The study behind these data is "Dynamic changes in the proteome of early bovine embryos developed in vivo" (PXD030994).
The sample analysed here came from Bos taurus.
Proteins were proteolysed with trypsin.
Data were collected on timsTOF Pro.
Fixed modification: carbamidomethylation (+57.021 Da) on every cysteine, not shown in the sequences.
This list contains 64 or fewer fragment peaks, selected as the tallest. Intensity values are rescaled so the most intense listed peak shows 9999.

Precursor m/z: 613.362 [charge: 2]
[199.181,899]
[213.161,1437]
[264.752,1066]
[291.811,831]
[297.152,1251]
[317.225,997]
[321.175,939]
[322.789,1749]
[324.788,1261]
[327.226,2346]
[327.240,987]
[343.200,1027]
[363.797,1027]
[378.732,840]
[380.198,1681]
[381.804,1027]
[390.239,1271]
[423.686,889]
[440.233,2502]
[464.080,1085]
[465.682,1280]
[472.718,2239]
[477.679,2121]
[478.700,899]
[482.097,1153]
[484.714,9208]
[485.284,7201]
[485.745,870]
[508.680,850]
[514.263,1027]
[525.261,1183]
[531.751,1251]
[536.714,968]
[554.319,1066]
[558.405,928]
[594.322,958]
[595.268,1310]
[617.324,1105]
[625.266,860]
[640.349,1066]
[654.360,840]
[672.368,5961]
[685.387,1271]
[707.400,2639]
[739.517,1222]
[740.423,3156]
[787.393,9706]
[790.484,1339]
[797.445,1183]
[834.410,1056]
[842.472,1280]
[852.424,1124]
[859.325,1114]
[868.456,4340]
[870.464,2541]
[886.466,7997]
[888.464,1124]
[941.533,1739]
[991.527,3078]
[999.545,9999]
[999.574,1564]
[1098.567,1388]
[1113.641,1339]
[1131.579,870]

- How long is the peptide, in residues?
  A total of 10 residues.

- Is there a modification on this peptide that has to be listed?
  Modifications to report: none.

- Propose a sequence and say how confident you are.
  LLLVDWPELK
Probability correct: 0.99

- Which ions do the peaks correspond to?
  672.368  y5
787.393  y6
886.466  y7
999.545  y8
740.423  b6
654.360  y5-H2O
868.456  y7-H2O
199.181  a2
514.263  internal-LVDW

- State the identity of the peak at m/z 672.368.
  m/z 672.368 = y5; the last 5 residues (WPELK), charge 1+.